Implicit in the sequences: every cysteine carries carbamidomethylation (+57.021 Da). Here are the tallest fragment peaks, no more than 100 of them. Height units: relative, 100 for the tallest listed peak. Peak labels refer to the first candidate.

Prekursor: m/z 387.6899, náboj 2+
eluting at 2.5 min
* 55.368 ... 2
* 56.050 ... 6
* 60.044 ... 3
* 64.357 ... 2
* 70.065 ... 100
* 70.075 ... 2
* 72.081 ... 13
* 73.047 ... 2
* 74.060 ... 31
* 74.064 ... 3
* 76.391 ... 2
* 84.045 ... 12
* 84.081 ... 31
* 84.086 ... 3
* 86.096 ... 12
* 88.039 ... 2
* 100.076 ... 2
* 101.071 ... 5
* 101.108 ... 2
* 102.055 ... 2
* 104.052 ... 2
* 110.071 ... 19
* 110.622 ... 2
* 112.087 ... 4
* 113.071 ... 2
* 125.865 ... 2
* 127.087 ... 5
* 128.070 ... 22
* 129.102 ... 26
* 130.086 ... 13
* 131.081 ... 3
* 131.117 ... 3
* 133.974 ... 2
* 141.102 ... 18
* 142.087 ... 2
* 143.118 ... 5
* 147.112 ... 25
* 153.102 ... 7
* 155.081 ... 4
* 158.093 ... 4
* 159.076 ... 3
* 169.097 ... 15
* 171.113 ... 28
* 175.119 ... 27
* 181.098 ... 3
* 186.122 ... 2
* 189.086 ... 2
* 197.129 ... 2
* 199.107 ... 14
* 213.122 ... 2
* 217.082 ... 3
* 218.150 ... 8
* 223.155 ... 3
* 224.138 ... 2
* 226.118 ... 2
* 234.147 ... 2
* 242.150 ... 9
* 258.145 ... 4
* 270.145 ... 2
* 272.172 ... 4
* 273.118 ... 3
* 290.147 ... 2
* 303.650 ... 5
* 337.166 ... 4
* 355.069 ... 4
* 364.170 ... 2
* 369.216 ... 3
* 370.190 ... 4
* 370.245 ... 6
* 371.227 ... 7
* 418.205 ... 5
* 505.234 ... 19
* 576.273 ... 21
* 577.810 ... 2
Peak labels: 60.044 imm S, 70.065 imm P, 74.060 a1, 84.045 imm Q-17, 88.039 imm D, 101.071 imm Q, 112.087 imm R-17, 131.081 int AS-28, 141.102 int PA-28, 158.093 y1-17, 159.076 int AS, 169.097 int PA, 171.113 a2, 175.119 y1, 181.098 b2-18, 199.107 b2, 242.150 a3, 270.145 b3, 273.118 y2-17, 290.147 y2, 337.166 y6^2, 418.205 y3, 505.234 y4, 576.273 y5
Peptide matches: {"TPASQDR": "confident, 99%"}
Modified residues: none
Calculated monoisotopic mass: 773.3668 Da
Precursor error: -2.0 ppm
Cleavages seen: 6 of 6
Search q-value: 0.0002
Protein: Cell division cycle 5-like protein (CDC5L, Q99459)
Position in protein: 355-361
Organism: Homo sapiens
Measured neutral mass: 773.365 Da

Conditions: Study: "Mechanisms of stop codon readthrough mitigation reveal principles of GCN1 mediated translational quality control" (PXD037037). Species in the dataset: Caenorhabditis elegans and Homo sapiens. Peptides were generated by digestion with trypsin. Spectra were acquired by HCD fragmentation; the instrument was Q Exactive HF.